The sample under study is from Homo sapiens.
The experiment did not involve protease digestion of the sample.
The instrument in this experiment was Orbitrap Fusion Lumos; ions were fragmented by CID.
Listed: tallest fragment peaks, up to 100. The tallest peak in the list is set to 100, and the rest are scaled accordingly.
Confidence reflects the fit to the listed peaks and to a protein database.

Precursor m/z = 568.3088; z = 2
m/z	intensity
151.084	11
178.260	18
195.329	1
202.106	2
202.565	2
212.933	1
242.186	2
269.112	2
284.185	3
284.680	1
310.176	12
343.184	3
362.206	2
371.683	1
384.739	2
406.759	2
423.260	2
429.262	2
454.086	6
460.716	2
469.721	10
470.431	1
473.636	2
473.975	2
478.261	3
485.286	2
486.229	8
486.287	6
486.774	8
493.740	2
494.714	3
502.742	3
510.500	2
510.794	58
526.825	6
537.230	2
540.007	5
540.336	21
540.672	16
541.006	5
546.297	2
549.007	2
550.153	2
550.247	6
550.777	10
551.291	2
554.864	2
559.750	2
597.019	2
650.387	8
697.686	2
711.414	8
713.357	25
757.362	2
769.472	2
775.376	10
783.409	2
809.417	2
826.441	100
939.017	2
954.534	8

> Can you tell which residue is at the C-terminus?
Y = tyrosine.

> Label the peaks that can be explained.
y2 +KY = 310.18; y3 +L = 423.26; y5 +NI = 650.39; y8++ +VRD = 510.79; b4 = 486.23; b6 +NI = 713.36; b7 +L = 826.44; b8 +K = 954.53; b7-NH3 = 809.42; internal LK = 242.19

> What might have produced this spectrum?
{"DVRDNILKY": "confident, 99%"}